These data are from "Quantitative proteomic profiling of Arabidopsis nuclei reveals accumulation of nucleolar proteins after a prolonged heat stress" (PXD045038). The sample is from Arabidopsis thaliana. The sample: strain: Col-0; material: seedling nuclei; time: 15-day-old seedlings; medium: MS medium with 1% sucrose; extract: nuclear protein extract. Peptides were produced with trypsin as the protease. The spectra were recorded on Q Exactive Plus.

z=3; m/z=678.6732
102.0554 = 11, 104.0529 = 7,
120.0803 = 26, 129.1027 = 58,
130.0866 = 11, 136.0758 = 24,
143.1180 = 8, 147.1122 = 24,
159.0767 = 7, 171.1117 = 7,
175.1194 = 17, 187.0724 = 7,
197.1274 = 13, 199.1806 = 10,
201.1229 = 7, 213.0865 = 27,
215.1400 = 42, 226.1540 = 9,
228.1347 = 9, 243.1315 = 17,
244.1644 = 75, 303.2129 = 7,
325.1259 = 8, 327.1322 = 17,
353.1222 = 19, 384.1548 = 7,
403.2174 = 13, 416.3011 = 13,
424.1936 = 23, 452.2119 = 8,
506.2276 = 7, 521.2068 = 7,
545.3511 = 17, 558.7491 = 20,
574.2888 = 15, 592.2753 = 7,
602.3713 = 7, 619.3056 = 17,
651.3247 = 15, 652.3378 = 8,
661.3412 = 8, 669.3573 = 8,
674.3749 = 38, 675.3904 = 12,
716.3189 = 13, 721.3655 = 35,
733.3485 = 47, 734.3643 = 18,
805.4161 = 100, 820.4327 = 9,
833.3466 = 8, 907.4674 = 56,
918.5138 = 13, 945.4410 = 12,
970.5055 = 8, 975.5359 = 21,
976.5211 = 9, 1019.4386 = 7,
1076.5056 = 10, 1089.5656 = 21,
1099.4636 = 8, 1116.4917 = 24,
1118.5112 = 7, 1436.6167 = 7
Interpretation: KTM[Oxidation]EINPDNGIMEELRK (confident)
PTMs: oxidation on M3; Chemical formula: C84H144N24O30S2; Calculated monoisotopic mass: 2032.9922 Da; Cleavages seen: 12 of 16; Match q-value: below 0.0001; Measured neutral mass: 2032.998 Da
Matched peaks: 102.0554 is E immonium, 104.0529 is M immonium, 129.1027 is y1-H2O+, 130.0866 is y1-NH3+, 147.1122 is y1+, 303.2129 is y2+, 403.2174 is y6++, 416.3011 is y3+, 506.2276 is b4+, 545.3511 is y4+, 558.7491 is b10++, 619.3056 is b5+, 651.3247 is y11++, 669.3573 is b6-CH4SO+, 674.3749 is y5+, 716.3189 is b6-NH3+, 733.3485 is b6+, 805.4161 is y6+, 918.5138 is y7+, 945.4410 is b8+, 975.5359 is y8+, 1089.5656 is y9+, 1099.4636 is b10-NH3+, 1116.4917 is b10+